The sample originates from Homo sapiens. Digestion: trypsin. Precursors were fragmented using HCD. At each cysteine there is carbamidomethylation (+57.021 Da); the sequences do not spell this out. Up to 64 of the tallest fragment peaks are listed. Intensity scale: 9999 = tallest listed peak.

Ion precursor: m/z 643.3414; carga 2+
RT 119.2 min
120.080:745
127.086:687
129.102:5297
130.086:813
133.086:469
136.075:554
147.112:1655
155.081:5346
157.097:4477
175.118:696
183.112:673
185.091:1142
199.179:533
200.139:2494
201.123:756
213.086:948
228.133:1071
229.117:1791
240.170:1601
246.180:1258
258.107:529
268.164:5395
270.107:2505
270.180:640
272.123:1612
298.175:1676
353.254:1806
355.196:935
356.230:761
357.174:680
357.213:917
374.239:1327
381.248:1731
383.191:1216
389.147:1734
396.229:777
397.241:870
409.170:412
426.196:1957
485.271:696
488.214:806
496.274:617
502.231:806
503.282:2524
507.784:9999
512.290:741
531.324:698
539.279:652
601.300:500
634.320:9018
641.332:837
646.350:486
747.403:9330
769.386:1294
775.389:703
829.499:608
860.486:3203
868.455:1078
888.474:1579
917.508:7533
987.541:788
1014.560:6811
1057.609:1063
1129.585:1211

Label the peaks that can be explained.
147.112 [y1 +K], 246.180 [y2 +V], 374.239 [y3 +Q], 503.282 [y4 +E], 634.320 [y5 +M], 747.403 [y6 +I], 860.486 [y7 +L], 917.508 [y8 +G], 1014.560 [y9 +P], 507.784 [y9^2], 1129.585 [y10 +D], 157.097 [b1 +[Carbamyl]-L], 272.123 [b2 +D], 426.196 [b4 +PG], 539.279 [b5 +L], 130.086 [y1-17], 356.230 [y3-18], 357.213 [y3-17], 485.271 [y4-18], 129.102 [a1], 127.086 [int. PG-28], 155.081 [int. PG], 185.091 [int. DP-28], 200.139 [int. QV-28], 213.086 [int. DP], 228.133 [int. QV], 258.107 [int. EQ], 268.164 [int. PGL], 270.107 [int. DPG], 357.174 [int. EQV], 381.248 [int. PGLI], 383.191 [int. DPGL], 389.147 [int. MEQ], 488.214 [int. MEQV], 502.231 [int. IMEQ], 512.290 [int. PGLIM], 641.332 [int. PGLIME]

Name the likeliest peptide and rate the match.
[Carbamyl]-LDPGLIMEQVK (confidence 0.99)